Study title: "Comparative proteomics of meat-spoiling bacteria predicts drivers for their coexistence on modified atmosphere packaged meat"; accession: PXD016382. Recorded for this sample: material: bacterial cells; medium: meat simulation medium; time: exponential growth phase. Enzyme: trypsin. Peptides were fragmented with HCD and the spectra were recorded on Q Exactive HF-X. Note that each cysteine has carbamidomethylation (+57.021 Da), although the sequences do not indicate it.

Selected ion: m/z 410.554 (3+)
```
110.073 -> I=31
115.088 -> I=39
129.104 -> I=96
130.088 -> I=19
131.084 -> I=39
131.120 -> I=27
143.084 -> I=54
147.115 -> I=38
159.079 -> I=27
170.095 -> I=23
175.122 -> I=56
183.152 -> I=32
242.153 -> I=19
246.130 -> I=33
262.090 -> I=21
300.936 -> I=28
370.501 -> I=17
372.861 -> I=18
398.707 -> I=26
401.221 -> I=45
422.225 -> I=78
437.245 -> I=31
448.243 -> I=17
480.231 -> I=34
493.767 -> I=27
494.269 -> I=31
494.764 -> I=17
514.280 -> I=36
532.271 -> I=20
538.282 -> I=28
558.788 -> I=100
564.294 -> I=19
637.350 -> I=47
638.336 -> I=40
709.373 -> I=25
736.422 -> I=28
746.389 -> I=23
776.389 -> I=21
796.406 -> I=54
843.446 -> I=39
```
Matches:
1) IGADHVVHPER (confidence 90%)
PTMs: none; Chemical formula: C53H84N18O16; Monoisotopic mass: 1228.6313 Da; Explained intensity: 30%; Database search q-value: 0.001; Residues whose order the peaks leave open: G2-A3, P9-E10
Peak labels: 110.073 immonium H, 175.122 y1, 242.153 b3, 372.861 y10+++, 401.221 y3, 437.245 y7++, 494.764 y8++, 538.282 y4, 558.788 y10++, 637.350 y5, 736.422 y6